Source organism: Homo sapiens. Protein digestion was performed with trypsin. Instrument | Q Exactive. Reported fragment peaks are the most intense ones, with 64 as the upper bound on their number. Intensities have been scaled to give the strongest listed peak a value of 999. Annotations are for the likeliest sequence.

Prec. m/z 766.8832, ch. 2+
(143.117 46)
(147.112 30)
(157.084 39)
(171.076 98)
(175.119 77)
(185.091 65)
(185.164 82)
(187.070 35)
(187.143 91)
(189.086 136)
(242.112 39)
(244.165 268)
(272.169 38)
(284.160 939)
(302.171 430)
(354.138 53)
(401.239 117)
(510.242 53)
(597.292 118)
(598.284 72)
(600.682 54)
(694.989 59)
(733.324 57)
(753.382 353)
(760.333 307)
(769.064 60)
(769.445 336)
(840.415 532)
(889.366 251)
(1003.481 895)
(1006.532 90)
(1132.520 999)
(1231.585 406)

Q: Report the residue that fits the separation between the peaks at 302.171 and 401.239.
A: The gap is 99.068, which matches valine (V), residue mass 99.068.

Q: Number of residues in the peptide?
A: Its length is 14 residues.

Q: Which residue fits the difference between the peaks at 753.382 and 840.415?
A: The residue mass of serine (S) is 87.032, which matches the gap of 87.033.

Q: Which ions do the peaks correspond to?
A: 147.112 y1, 171.076 b2-H2O, 189.086 b2, 244.165 y2, 284.160 b3-H2O, 302.171 b3, 354.138 internal SHE, 401.239 b4, 597.292 y5, 753.382 y7, 840.415 y8, 1003.481 y9, 1132.520 y10, 1231.585 y11

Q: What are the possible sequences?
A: STLVEYSGVSHEPK
Certainty: 99%
Runners-up: none

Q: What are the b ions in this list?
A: b2, b3 and b4.

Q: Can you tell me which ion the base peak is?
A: The peak at m/z 1132.520 belongs to y10, i.e. the last 10 residues (EYSGVSHEPK), charge 1+.